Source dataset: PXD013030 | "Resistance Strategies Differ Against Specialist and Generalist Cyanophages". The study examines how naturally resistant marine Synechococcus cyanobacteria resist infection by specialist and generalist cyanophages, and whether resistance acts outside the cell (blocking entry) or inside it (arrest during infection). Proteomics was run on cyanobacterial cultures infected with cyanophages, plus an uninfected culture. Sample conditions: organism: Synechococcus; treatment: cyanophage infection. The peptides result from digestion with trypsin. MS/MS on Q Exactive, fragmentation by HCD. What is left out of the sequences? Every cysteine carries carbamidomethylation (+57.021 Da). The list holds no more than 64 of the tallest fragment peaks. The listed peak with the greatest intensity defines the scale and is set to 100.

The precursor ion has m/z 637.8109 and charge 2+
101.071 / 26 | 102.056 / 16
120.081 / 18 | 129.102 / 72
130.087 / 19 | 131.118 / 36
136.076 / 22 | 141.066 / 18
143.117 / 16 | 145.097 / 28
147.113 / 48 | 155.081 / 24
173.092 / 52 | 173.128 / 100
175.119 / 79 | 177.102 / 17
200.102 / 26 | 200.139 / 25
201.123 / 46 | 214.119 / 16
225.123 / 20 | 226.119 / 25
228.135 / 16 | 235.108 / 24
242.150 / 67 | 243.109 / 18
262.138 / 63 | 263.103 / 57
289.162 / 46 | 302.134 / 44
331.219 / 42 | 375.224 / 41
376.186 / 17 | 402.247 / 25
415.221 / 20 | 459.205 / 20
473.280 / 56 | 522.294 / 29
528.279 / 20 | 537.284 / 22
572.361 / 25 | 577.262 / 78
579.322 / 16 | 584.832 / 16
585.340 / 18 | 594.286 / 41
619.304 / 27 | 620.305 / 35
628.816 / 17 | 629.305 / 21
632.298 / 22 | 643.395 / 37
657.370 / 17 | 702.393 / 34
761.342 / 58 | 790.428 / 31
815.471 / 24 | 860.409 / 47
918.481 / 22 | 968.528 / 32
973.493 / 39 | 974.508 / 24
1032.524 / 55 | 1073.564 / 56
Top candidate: TAELVEAQERE [high, 90%]
Chemical formula: C52H87N15O22
Calculated mass: 1273.6150 Da
Error: -6.1 ppm
Backbone bonds with an ion: 5 of 10
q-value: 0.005
Termini: one end was not made by the enzyme
Order not fixed by the main ion series: T1-A2, A7-E11
Ion assignments: imm. Q = 101.071, imm. E = 102.056, a2+ = 145.097, b2-H2O+ = 155.081, b2+ = 173.092, b3+ = 302.134, b4+ = 415.221, precursor-NH3++ = 629.305, y5+ = 632.298, y6+ = 761.342, y7+ = 860.409, y8+ = 973.493